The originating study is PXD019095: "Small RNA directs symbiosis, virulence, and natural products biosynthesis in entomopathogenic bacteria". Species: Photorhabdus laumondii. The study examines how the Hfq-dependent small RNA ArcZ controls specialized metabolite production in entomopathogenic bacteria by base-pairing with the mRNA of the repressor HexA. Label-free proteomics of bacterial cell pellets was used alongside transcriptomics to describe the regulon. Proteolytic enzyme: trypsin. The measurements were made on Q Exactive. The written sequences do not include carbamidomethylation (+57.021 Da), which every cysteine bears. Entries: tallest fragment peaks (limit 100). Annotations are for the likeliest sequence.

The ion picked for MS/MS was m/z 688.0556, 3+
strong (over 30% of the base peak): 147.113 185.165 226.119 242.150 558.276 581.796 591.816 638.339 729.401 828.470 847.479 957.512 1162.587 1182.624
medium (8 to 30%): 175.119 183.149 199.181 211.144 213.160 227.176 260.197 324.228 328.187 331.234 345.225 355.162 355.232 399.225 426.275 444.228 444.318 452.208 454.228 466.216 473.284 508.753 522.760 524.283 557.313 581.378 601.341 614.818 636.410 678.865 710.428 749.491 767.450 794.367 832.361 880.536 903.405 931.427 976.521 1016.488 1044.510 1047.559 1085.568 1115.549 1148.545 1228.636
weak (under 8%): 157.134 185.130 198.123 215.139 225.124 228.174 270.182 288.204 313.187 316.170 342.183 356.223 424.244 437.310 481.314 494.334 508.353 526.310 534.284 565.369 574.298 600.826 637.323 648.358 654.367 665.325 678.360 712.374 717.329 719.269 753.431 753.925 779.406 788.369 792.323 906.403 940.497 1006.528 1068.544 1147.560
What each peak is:
y1 175.119
y2 288.204
y3 345.225
y4 473.284
y5 601.341
y6 729.401
y7 828.470
y8 957.512
y9 1085.568
y10 1182.624
y10²⁺ 591.816
y11²⁺ 648.358
y13²⁺ 753.431
b2 242.150
b3 355.232
b4 426.275
b5 557.313
b6 654.367
b7 767.450
b8 880.536
y6-NH3 712.374
y9-NH3 1068.544
y9-H2O²⁺ 534.284
b2-NH3 225.124
internal QLA 313.187
internal LAM 316.170
internal PLL 324.228
internal MPL 342.183
internal PQE 355.162
internal QLAM 444.228
internal PQEV 454.228
y13²⁺ M+1 753.925
Peptide call: LQLAMPLLPQEVQQQGIR
Match confidence: 99%
Precursor mass error: +2.2 ppm; Matched intensity: 38%; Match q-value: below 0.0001; Protein: Efflux pump membrane transporter (GPY51_11160, A0A6L9JKQ3); Residues: 111-128; Neutral mass: 2061.145 Da; Order not shown by the fragments: L1-Q2